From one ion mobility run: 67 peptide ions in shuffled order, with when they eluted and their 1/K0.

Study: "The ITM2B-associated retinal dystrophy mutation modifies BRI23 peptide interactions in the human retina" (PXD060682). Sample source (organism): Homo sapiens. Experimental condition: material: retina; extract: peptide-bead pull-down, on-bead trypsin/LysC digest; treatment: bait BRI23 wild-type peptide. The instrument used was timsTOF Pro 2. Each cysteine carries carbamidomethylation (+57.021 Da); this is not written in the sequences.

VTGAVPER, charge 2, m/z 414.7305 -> 1/K0 0.753, RT 7.5 min
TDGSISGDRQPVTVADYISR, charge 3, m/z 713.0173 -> 1/K0 0.892, RT 26.7 min
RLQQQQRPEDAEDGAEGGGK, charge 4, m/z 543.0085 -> 1/K0 0.803, RT 6.3 min
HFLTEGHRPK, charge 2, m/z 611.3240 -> 1/K0 0.916, RT 6.3 min
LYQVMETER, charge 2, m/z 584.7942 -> 1/K0 0.926, RT 17.3 min
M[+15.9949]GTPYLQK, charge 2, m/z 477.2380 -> 1/K0 0.808, RT 11.5 min
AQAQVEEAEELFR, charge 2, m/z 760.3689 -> 1/K0 1.024, RT 32.5 min
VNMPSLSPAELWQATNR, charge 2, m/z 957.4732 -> 1/K0 1.155, RT 39.6 min
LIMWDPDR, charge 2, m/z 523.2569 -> 1/K0 0.869, RT 30.4 min
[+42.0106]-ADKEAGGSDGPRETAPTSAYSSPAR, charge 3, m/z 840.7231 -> 1/K0 0.980, RT 12.6 min
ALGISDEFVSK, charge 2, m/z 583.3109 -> 1/K0 0.914, RT 26.8 min
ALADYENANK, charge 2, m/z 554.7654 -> 1/K0 0.850, RT 11.3 min
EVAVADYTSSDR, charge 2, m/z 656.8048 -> 1/K0 0.948, RT 14.7 min
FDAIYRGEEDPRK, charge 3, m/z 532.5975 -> 1/K0 0.838, RT 13.7 min
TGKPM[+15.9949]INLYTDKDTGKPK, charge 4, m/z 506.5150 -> 1/K0 0.816, RT 12.3 min
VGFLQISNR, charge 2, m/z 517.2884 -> 1/K0 0.867, RT 27.6 min
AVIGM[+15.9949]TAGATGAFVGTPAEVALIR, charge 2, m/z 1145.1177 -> 1/K0 1.237, RT 38.2 min
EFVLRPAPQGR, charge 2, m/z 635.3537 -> 1/K0 0.949, RT 17.7 min
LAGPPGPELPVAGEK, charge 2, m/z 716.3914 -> 1/K0 0.991, RT 25.4 min
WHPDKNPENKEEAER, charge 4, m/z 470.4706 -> 1/K0 0.798, RT 6.7 min
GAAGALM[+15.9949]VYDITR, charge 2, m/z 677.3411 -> 1/K0 0.976, RT 28.5 min
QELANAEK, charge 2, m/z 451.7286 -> 1/K0 0.804, RT 9.2 min
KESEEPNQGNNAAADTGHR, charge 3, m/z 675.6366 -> 1/K0 0.871, RT 5.2 min
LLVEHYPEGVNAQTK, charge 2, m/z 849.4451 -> 1/K0 1.123, RT 18.0 min
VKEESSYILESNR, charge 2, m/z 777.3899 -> 1/K0 1.070, RT 14.9 min
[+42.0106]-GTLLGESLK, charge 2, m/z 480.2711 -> 1/K0 0.833, RT 21.1 min
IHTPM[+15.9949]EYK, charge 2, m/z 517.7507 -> 1/K0 0.867, RT 11.8 min
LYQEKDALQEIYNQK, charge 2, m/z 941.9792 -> 1/K0 1.157, RT 26.2 min
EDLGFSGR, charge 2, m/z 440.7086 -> 1/K0 0.789, RT 14.9 min
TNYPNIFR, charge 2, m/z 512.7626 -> 1/K0 0.854, RT 26.2 min
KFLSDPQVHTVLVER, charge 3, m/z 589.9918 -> 1/K0 0.873, RT 22.7 min
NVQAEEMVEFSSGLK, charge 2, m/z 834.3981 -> 1/K0 1.123, RT 32.6 min
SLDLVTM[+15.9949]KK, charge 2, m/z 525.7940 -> 1/K0 0.879, RT 18.8 min
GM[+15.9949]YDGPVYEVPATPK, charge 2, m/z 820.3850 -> 1/K0 1.044, RT 23.8 min
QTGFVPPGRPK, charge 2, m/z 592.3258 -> 1/K0 0.922, RT 12.6 min
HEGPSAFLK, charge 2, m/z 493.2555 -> 1/K0 0.850, RT 14.5 min
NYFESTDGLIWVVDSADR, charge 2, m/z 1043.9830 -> 1/K0 1.207, RT 41.9 min
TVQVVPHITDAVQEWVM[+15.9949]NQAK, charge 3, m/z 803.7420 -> 1/K0 1.068, RT 40.2 min
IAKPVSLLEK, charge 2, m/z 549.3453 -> 1/K0 0.931, RT 18.8 min
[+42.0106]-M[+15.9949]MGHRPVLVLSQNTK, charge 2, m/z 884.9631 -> 1/K0 1.125, RT 22.2 min
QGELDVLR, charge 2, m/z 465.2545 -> 1/K0 0.831, RT 20.7 min
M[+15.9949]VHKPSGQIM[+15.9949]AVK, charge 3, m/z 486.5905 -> 1/K0 0.806, RT 7.5 min
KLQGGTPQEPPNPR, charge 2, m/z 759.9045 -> 1/K0 0.992, RT 9.1 min
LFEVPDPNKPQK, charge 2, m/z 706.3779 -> 1/K0 0.999, RT 20.8 min
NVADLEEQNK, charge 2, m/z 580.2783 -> 1/K0 0.885, RT 10.9 min
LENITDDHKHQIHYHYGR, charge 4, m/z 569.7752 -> 1/K0 0.834, RT 11.0 min
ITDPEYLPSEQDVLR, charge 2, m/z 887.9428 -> 1/K0 1.101, RT 30.6 min
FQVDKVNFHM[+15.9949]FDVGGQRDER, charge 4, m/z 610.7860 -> 1/K0 0.877, RT 31.9 min
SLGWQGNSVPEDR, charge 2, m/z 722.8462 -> 1/K0 0.982, RT 20.0 min
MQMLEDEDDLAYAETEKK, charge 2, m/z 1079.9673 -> 1/K0 1.235, RT 26.9 min
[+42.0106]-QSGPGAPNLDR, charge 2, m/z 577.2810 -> 1/K0 0.893, RT 35.6 min
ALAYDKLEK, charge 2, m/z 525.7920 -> 1/K0 0.907, RT 13.6 min
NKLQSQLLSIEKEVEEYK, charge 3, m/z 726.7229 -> 1/K0 0.984, RT 38.8 min
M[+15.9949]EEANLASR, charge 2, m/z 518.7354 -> 1/K0 0.853, RT 10.5 min
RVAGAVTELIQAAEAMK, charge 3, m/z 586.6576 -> 1/K0 0.898, RT 41.3 min
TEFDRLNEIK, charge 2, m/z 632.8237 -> 1/K0 0.938, RT 19.7 min
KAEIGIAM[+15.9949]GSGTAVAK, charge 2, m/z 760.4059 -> 1/K0 1.031, RT 12.7 min
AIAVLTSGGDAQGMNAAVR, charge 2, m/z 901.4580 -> 1/K0 1.185, RT 26.0 min
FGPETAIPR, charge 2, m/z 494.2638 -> 1/K0 0.811, RT 20.2 min
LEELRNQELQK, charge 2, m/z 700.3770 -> 1/K0 0.983, RT 11.9 min
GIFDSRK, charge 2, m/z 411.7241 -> 1/K0 0.771, RT 11.1 min
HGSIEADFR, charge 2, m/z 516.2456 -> 1/K0 0.854, RT 13.1 min
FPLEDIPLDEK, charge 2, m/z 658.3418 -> 1/K0 0.979, RT 34.3 min
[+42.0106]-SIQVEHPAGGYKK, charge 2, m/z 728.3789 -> 1/K0 1.027, RT 12.4 min
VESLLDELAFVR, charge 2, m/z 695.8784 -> 1/K0 1.032, RT 42.3 min
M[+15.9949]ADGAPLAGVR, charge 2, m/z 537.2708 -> 1/K0 0.850, RT 14.6 min
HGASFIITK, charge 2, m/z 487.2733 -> 1/K0 0.814, RT 15.3 min